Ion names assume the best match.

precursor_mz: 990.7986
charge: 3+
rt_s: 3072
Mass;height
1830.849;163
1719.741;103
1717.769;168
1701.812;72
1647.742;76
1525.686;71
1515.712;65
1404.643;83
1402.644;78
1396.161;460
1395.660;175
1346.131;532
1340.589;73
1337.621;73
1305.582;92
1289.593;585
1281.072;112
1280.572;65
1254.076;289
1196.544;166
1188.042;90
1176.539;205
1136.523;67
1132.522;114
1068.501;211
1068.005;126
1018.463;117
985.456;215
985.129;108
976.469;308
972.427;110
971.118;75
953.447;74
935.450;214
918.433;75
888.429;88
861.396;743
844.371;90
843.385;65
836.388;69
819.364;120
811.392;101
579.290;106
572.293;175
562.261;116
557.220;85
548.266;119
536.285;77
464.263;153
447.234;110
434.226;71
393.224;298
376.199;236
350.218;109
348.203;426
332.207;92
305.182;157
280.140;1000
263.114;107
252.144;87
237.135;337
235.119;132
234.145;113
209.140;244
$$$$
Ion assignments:
234.145	y2
305.182	y3
434.226	y4
548.266	y5
861.396	y8
1176.539	y11
1305.582	y12
1404.643	y13
888.429	y16++
1018.463	y18++
1068.005	y19++
1132.522	y20++
1196.544	y21++
1254.076	y22++
1289.593	y23++
1346.131	y24++
1395.660	y25++
280.140	b2
393.224	b3
464.263	b4
579.290	b5
836.388	b7
935.450	b8
843.385	y8-H2O
844.371	y8-NH3
972.427	y9-H2O
1188.042	y21-NH3++
1280.572	y23-H2O++
1281.072	y23-NH3++
1337.621	y24-NH3++
819.364	b7-NH3
918.433	b8-NH3
252.144	a2
985.129	precursor-NH3+++
557.220	internal PSENE
985.456	precursor-NH3+++ 13C
1068.501	y19++ 13C
1396.161	y25++ 13C
Peptide: (carb)-HVIADQEVMETNRVESVEPSENEASK (99%)
Intensity explained: 67% | Protein match: Pinin (PNN, Q9H307) | Protein positions: 398-423 | Neutral mass: 2969.374 Da

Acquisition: Sample: Homo sapiens. Sample conditions: strain: U2OS; treatment: hydroxyurea; time: 24 h; extract: His10-SUMO-2 conjugate purification (denaturing). Digestion of the proteins employed trypsin. MS2 fragmentation method: HCD.